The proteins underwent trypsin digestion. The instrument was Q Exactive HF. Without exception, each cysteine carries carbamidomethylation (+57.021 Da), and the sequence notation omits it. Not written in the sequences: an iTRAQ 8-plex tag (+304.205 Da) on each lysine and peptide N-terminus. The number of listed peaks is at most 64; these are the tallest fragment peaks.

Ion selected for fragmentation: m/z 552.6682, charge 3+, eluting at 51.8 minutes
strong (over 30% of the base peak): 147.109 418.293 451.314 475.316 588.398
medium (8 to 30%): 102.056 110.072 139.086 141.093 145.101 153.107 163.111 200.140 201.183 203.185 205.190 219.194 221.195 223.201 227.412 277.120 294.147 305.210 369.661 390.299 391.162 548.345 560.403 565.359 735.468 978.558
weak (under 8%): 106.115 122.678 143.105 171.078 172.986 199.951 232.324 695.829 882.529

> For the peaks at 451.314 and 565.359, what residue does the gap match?
The interval measures 114.045 and matches asparagine (N), residue mass 114.043.

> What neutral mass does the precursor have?
The calculation (m/z − 1.00728) × 3 returns 1654.983 Da.

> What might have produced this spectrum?
1) LGIFENLNK: 99%

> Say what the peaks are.
102.056 immonium E | 305.210 tag ion | 390.299 a1 | 391.162 int. FEN | 418.293 b1 | 451.314 y1 | 475.316 b2 | 560.403 a3 | 565.359 y2 | 588.398 b3 | 735.468 b4 | 978.558 b6

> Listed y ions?
y1 and y2.

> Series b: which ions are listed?
b1, b2, b3, b4 and b6.

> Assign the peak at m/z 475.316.
Peak m/z 475.316 -> b2: the first 2 residues (LG), charge 1+.